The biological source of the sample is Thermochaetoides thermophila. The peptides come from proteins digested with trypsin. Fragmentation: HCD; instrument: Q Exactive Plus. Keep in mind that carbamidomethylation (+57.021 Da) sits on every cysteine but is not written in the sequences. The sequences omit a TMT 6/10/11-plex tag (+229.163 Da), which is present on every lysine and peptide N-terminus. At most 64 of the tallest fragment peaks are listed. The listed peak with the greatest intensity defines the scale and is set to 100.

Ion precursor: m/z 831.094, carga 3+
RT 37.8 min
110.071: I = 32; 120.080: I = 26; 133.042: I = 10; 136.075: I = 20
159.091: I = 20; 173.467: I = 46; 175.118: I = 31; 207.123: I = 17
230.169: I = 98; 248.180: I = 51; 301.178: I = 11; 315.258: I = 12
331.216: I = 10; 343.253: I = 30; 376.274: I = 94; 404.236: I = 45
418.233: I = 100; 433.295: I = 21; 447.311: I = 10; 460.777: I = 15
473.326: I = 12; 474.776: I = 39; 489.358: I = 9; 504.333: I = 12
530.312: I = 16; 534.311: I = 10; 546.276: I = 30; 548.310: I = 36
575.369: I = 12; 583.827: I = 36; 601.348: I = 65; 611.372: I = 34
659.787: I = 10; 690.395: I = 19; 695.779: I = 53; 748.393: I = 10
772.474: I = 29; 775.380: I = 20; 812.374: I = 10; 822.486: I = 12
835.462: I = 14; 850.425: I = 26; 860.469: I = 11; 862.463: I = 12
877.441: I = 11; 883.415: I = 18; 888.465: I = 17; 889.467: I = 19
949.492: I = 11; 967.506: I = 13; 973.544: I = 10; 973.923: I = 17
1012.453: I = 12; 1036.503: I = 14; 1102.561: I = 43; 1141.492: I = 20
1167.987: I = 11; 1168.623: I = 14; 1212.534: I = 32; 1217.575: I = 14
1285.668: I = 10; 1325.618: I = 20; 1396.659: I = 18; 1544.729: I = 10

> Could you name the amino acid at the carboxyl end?
Arginine, symbol R.

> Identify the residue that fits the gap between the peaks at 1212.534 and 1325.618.
The interval measures 113.084 and matches leucine or isoleucine (L/I), residue mass 113.084.

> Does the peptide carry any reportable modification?
The answer is no.

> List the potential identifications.
#1 ATQAPHLFAIAEEAFMDMLR	0.98

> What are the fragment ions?
110.071: imm(H)
120.080: imm(F)
175.118: y1
230.169: tag ion
418.233: b6^2+
474.776: b7^2+
530.312: b3
548.310: b8^2+
583.827: b9^2+
601.348: b4
812.374: y6
835.462: b6
883.415: y7
1012.453: y8
1036.503: y18-H2O^2+
1141.492: y9
1212.534: y10
1325.618: y11
1396.659: y12

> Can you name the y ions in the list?
y1, y6, y7, y8, y9, y10, y11 and y12.